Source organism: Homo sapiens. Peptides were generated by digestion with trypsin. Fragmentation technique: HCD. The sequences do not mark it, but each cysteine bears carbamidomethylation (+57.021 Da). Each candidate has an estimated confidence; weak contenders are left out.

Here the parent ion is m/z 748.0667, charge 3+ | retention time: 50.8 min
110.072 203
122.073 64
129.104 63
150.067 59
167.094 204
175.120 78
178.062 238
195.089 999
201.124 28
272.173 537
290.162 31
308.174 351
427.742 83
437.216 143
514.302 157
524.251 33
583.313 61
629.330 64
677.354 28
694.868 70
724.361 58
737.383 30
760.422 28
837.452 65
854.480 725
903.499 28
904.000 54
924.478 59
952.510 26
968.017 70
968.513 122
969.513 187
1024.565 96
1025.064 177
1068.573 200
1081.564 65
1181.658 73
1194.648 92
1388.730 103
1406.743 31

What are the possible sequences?
GHLESSLLSHLVDPKDLEPR
Probability correct: 99%
Other contenders: none

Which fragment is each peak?
imm. H (110.072); a2 (167.094); y1 (175.120); b2 (195.089); int. SL (201.124); y2 (272.173); b3-H2O (290.162); b3 (308.174); y7²⁺ (427.742); b4 (437.216); y4 (514.302); b5 (524.251); int. PKDLE (583.313); y5 (629.330); b13²⁺ (694.868); b7 (724.361); b8 (837.452); y7 (854.480); y16²⁺ (903.499); y16²⁺ isotope (904.000); b9 (924.478); y17²⁺ (968.017); y17²⁺ isotope (968.513); y8 (969.513); y18²⁺ (1024.565); y18²⁺ isotope (1025.064); y9 (1068.573); y10 (1181.658); b13 (1388.730)

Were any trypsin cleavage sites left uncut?
Uncut after K15; total 1.

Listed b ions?
b2, b3, b4, b5, b7, b8, b9 and b13.

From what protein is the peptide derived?
Galactosylgalactosylxylosylprotein 3-beta-glucuronosyltransferase 3 (B3GAT3, O94766), residues 278 to 297.

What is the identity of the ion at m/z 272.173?
m/z 272.173 represents y2, namely the last 2 residues (PR), charge 1+.